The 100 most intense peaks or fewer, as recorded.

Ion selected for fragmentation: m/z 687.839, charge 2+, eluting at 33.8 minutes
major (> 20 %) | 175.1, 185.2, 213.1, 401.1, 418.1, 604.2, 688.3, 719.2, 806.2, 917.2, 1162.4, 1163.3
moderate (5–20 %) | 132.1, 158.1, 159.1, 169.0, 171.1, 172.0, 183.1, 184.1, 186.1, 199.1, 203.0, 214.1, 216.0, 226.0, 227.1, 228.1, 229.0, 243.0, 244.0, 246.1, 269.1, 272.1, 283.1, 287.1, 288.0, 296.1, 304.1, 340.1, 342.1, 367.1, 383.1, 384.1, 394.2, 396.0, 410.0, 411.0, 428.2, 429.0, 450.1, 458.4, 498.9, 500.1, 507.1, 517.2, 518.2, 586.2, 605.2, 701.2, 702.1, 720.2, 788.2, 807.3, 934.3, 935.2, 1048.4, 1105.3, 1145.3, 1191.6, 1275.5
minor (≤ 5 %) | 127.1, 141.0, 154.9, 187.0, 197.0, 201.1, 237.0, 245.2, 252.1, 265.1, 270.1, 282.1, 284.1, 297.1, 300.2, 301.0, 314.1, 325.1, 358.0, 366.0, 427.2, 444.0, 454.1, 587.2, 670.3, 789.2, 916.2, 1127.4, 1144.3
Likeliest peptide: VLGGNQSDSVNER
Probability: 99%
Competing matches: none
Mods: none | Elemental formula: C54H91N19O23 | Calculated mass: 1373.6535 Da | Matched intensity: 60% | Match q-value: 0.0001 | Order not shown by the fragments: none
Interpreted peaks: 604.2 [y5], 185.2 [a2], 806.2 [y7], 1162.4 [y11], 175.1 [y1], 719.2 [y6], 401.1 [y3-NH3], 418.1 [y3], 917.2 [y8-NH3], 1163.3 [y11 isotope], 213.1 [b2], 605.2 [y5 isotope], 517.2 [y4], 304.1 [y2], 934.3 [y8], 1145.3 [y11-NH3], 1048.4 [y9], 807.3 [y7 isotope], 1105.3 [y10], 158.1 [y1-NH3], 788.2 [y7-H2O], 586.2 [y5-H2O], 720.2 [y6 isotope], 935.2 [y8 isotope], 287.1 [y2-NH3], 518.2 [y4 isotope], 1275.5 [y12], 701.2 [y6-H2O], 252.1 [b3-H2O], 1144.3 [y11-H2O]

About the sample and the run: Organisms in this study: Vibrio cholerae O1 biovar El Tor str. N16961 and Vibrio phage ICP1_2006_E. Sample details: strain: ICP1_2006_Dha_E deltaCRISPR deltacas2-3; material: purified ICP1 virions; genotype: PLE-negative host; treatment: infection with ICP1_2006_Dha_E deltaCRISPR deltacas2-3 at MOI 2.5. Protein cleavage by trypsin. Measured on Orbitrap Fusion Lumos (HCD). Fragment masses are of low resolution, good to about 0.5 m/z.